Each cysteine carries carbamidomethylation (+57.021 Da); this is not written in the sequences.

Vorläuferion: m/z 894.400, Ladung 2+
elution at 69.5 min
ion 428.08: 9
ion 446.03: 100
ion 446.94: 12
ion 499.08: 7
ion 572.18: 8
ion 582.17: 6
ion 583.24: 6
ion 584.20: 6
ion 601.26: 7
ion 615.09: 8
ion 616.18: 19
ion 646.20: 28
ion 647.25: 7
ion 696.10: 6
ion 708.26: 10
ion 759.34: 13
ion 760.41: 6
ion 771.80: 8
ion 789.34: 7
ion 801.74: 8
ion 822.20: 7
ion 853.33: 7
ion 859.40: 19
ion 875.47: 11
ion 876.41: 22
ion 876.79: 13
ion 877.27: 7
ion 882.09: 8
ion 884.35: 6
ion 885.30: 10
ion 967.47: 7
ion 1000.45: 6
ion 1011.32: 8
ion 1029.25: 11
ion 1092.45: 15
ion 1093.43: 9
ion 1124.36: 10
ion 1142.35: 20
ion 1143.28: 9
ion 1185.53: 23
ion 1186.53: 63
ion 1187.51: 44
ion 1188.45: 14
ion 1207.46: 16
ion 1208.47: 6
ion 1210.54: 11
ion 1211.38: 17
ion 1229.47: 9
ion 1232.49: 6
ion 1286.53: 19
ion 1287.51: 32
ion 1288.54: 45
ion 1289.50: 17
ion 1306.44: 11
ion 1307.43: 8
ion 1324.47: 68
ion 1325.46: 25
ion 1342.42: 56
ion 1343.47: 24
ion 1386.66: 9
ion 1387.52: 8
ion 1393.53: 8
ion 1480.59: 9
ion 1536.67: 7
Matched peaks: 446.03 -> y4, 1324.47 -> b13-H2O, 1342.42 -> b13, 646.20 -> y6, 1325.46 -> b13-H2O isotope, 1343.47 -> b13 isotope, 1142.35 -> b11, 1211.38 -> b12-H2O, 1207.46 -> y11, 1092.45 -> y10, 759.34 -> y7, 446.94 -> y4 isotope, 1029.25 -> b10, 885.30 -> precursor-H2O++, 1124.36 -> b11-H2O, 1229.47 -> b12, 1143.28 -> b11 isotope, 1093.43 -> y10 isotope, 1480.59 -> y14, 428.08 -> y4-H2O, 882.09 -> b9-H2O, 1393.53 -> y13, 1011.32 -> b10-H2O, 822.20 -> y15++, 647.25 -> y6 isotope, 1208.47 -> y11 isotope, 696.10 -> b7, 760.41 -> y7 isotope
Call: SGYSGEDGFEISIPSDK (prob. 0.99)
Modified residues: none; Chemical formula: C77H114N18O31; Calculated monoisotopic mass: 1786.7897 Da; Share of listed intensity explained: 51%; Bond coverage: 9 of 16; Precursor neutral mass: 1786.785 Da

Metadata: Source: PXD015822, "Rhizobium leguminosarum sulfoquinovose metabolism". Taxon: Rhizobium cf. leguminosarum. Whole-cell lysates in SDS buffer, acetone precipitation, urea/thiourea resuspension, TCEP reduction, chloroacetamide alkylation, overnight trypsin digestion, C18 StageTip cleanup; label-free DDA on LTQ Orbitrap Elite. Recorded for this sample: material: whole cell lysate; treatment: sulfoquinovose. The digest was prepared with trypsin. The measurements used LTQ Orbitrap Elite as the mass spectrometer and CID for fragmentation. Fragment tolerance: 0.5 m/z.